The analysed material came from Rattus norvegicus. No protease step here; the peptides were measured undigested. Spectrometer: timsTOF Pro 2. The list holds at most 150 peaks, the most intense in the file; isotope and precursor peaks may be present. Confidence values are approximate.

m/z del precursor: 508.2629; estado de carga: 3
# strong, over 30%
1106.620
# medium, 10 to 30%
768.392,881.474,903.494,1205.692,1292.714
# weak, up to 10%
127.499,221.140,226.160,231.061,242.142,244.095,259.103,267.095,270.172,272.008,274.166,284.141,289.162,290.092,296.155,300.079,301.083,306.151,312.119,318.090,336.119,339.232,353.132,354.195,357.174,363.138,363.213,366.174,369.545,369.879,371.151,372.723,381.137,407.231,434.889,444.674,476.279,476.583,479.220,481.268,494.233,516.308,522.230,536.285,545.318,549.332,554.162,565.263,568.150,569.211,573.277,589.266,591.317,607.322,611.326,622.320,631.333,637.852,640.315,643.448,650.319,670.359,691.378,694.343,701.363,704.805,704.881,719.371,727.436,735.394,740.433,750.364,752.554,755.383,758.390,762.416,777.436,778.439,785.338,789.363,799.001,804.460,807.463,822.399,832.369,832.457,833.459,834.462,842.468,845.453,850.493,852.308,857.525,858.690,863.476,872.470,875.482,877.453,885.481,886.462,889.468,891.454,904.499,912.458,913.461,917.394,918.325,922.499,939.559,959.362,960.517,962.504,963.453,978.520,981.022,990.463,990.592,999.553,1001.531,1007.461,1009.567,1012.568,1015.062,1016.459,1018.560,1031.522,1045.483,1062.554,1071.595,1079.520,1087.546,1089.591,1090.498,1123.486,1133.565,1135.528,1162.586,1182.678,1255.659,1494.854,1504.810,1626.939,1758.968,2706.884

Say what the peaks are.
516.308 y5; 631.333 y6; 768.392 y7; 881.474 y8; 1009.567 y9; 1106.620 y10; 1205.692 y11; 1292.714 y12; 231.061 b2; 318.090 b3; 755.383 b7; 1007.461 b9; 1135.528 b10; 1089.591 y10-17; 637.852 y12-18(2+); 300.079 b3-18; 290.092 a3; 244.095 int. DQ; 339.232 int. PKL; 357.174 int. DQL; 366.174 int. LHD; 494.233 int. LHDQ; 591.317 int. PKLHD; 719.371 int. PKLHDQ; 301.083 b3-18+i

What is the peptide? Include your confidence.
{"DDSVPKLHDQLAGK": "confident"}